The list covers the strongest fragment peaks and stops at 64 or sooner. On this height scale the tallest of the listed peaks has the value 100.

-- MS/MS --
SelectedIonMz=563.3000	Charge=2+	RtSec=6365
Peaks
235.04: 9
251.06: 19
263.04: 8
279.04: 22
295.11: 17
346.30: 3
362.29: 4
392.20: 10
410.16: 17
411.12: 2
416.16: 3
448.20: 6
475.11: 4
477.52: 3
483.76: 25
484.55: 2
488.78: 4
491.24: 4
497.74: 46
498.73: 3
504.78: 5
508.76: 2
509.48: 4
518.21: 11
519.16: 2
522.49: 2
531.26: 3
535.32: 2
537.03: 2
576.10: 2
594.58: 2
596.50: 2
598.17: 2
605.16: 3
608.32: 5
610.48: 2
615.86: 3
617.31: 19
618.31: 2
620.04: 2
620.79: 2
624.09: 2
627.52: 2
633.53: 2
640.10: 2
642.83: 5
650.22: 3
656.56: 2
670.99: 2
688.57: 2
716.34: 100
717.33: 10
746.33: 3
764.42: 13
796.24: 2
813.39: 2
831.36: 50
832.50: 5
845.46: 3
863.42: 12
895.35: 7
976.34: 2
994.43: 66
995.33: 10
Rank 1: DFVRVVDYI
ID confidence: 99%
Modifications: none
Monoisotopic mass: 1124.5866 Da
Precursor mass error: -1.0 ppm
Bonds covered: 7 of 8
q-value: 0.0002
Species: Schizosaccharomyces pombe
Measured neutral mass: 1124.585 Da
Matched peaks: 716.34: b6 | 994.43: b8 | 831.36: b7 | 497.74: b8++ | 617.31: b5 | 295.11: y2 | 410.16: y3 | 764.42: y6 | 863.42: y7 | 518.21: b4 | 392.20: y3-H2O | 995.33: b8 isotope | 717.33: b6 isotope | 235.04: a2 | 263.04: b2 | 832.50: b7 isotope | 608.32: y5 | 491.24: y4-H2O | 845.46: y7-H2O | 746.33: y6-H2O | 976.34: b8-H2O | 519.16: b4 isotope | 618.31: b5 isotope | 813.39: b7-H2O | 411.12: y3 isotope

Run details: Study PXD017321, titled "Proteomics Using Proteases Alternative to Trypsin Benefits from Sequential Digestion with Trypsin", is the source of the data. The sample is from Schizosaccharomyces pombe OY26. Recorded for this sample: strain: oy26; material: whole cell lysate; extract: in-gel digest with AspN. The protease here was Asp-N. The spectra come from LTQ Orbitrap Elite, and fragmentation was by CID. Fragment m/z values are accurate only to about 0.5.